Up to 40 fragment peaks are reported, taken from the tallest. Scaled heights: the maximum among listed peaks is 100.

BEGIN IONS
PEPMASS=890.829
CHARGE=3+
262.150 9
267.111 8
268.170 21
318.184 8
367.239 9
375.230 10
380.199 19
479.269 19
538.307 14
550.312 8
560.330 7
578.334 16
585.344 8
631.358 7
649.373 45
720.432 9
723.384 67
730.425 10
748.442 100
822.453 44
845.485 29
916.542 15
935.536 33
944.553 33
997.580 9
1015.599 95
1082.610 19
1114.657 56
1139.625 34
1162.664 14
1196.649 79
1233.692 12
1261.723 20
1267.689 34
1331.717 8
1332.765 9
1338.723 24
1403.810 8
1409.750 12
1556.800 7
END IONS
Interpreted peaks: 262.150: y2 +SR; 375.230: y3 +L; 538.307: y4 +Y; 723.384: y6 +GQ; 822.453: y7 +V; 935.536: y8 +L; 1082.610: y9 +F; 1139.625: y10 +G; 1196.649: y11 +G; 1267.689: y12 +A; 1338.723: y13 +A; 1409.750: y14 +A; 1556.800: y15 +F; 267.111: b2 +EH; 380.199: b3 +L; 479.269: b4 +V; 578.334: b5 +V; 649.373: b6 +A; 748.442: b7 +V; 845.485: b8 +P; 944.553: b9 +V; 1015.599: b10 +A; 1114.657: b11 +V; 1261.723: b12 +F; 631.358: b12(2+); 1332.765: b13 +A; 1403.810: b14 +A; 560.330: b5-H2O; 730.425: b7-H2O; 997.580: b10-H2O; 318.184: internal AVF; 585.344: internal PVAVFA
Best hit: EHLVVAVPVAVFAAAGGFLVGQYLSR 0.98
Molecular formula: C126H196N32O32
Monoisotopic mass: 2669.4693 Da
Explained intensity: 90%
Source protein: Zgc:110843 (CISD1, A0A671YGE4)
Taxon: Sparus aurata
Precursor neutral mass: 2669.465 Da

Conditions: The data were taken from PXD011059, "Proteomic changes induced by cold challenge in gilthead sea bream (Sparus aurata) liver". Biological source: Sparus aurata. Recorded for this sample: material: liver (pool of three fish); time: t1 (end of 4-week cooling to 11 °C); medium: experimental feed formulation; setting: recirculating aquaculture system tanks; extract: urea/thiourea/CHAPS protein extract, filter-aided tryptic digest. The digesting enzyme was trypsin. The mass spectrometer was Q-Tof Ultima.